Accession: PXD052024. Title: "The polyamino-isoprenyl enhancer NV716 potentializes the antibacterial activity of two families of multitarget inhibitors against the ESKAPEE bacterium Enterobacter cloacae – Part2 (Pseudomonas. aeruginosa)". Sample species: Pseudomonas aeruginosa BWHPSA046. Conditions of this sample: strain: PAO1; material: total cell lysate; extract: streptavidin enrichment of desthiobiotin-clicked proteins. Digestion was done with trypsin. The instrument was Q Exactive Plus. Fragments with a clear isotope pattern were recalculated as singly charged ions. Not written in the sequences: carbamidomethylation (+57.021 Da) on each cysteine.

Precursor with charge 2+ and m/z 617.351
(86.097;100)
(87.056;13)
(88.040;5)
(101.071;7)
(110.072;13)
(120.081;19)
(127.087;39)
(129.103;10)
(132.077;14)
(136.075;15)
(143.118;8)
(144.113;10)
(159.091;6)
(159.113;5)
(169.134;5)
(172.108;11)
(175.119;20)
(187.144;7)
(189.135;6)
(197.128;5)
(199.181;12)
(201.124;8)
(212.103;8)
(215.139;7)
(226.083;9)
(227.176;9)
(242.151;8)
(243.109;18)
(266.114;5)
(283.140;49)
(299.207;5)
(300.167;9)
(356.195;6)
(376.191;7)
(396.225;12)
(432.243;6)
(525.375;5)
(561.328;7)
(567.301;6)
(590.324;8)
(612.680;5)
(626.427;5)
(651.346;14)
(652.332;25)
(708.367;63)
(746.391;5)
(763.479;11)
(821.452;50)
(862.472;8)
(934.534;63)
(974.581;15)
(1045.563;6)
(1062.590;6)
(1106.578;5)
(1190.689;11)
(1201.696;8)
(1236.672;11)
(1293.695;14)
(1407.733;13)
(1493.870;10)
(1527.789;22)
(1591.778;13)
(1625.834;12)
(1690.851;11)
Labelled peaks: y1 +R 175.119 | y5 651.346 | y6 +G 708.367 | y7 +L 821.452 | y8 +L 934.534 | y9 +Q 1062.590 | b2 +K(carb)Q 300.167 | y9-NH3 1045.563 | b2-NH3 283.140 | b3-NH3 396.225 | a1 144.113 | internal LL-CO 199.181 | internal LS 201.124 | internal LL 227.176 | internal QL 242.151 | immonium L/I 86.097 | immonium Q 101.071 | immonium F 120.081
What it could be:
* K(carb)QLLGFLSER	leaning, 75%
* (carb)-KQLLGFLSER	doubtful, 15%
Localization is not certain.
Neutral mass: 1232.687 Da